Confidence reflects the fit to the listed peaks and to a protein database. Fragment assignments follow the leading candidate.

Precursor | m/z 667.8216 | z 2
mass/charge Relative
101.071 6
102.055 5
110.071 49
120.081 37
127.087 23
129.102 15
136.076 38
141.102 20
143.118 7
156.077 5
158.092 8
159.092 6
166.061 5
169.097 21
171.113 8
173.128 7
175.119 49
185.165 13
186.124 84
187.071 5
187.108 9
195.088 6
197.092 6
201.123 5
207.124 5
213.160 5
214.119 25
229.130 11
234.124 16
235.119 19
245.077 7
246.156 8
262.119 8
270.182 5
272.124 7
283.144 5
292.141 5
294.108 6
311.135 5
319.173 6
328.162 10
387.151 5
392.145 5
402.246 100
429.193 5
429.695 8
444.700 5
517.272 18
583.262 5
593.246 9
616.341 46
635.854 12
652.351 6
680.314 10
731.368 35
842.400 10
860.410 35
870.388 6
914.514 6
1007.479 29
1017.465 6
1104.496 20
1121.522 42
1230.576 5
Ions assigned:
  175.119 y1
  246.156 y2
  402.246 y4
  517.272 y5
  616.341 y6
  731.368 y7
  860.410 y8
  1007.479 y9
  1121.522 y10
  214.119 b2
  328.162 b3
  158.092 y1-NH3
  229.130 y2-NH3
  842.400 y8-H2O
  1104.496 y10-NH3
  197.092 b2-NH3
  311.135 b3-NH3
  186.124 a2
  143.118 int(VA-CO)
  171.113 int(VA)
  234.124 int(NF-CO)
  245.077 int(ED)
  262.119 int(NF)
  272.124 int(VDG)
  387.151 int(DVDG)
  392.145 int(FED)
  102.055 immonium E
  120.081 immonium F
Call: NVNFEDVDGVAR - 0.99
Calculated monoisotopic mass: 1333.6262 Da | Error: +1.8 ppm | Explained intensity: 63% | Cleavages seen: 9 of 11 | Neutral mass: 1333.629 Da | Specificity: one end was not made by the enzyme | Order not shown by the fragments: N1-V2, G9-V10

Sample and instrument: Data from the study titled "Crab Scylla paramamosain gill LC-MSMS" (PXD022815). Sample: Scylla paramamosain. Protein digestion was performed with trypsin. For these measurements the instrument was Orbitrap Fusion Lumos and fragmentation was done by HCD.